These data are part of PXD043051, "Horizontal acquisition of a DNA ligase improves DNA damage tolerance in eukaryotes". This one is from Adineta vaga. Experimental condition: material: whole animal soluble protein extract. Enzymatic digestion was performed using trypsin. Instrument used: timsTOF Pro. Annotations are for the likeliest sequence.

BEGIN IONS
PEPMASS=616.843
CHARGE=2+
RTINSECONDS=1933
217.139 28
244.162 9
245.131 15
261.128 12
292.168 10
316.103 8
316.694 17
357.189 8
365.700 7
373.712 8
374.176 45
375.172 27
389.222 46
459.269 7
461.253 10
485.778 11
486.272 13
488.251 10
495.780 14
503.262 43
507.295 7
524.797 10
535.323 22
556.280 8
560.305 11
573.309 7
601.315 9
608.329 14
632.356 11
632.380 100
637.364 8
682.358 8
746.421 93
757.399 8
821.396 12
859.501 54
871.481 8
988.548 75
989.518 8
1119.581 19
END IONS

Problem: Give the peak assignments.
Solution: {"632.380": "y5", "746.421": "y6", "988.548": "y8", "859.501": "y7", "389.222": "int. PYK", "374.176": "b3", "503.262": "int. NPYK", "217.139": "a2", "535.323": "y4", "1119.581": "y9", "316.694": "y5++", "245.131": "b2", "608.329": "prec-NH3++", "486.272": "y8-NH3++", "560.305": "y9++", "485.778": "y8-H2O++", "292.168": "int. YK", "488.251": "int. INPY", "244.162": "y2", "373.712": "y6++", "989.518": "b8"}

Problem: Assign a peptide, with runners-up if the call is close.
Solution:
- LMEINPYKPK [0.99]

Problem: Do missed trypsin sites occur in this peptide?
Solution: No missed cleavages.

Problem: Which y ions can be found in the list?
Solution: y2, y4, y5, y6, y7, y8 and y9.

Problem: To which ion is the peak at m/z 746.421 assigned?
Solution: At m/z 746.421: y6, corresponding to the last 6 residues (NPYKPK), charge 1+.

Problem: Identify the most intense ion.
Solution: At m/z 632.380 the ion is y5, which denotes the last 5 residues (PYKPK), charge 1+.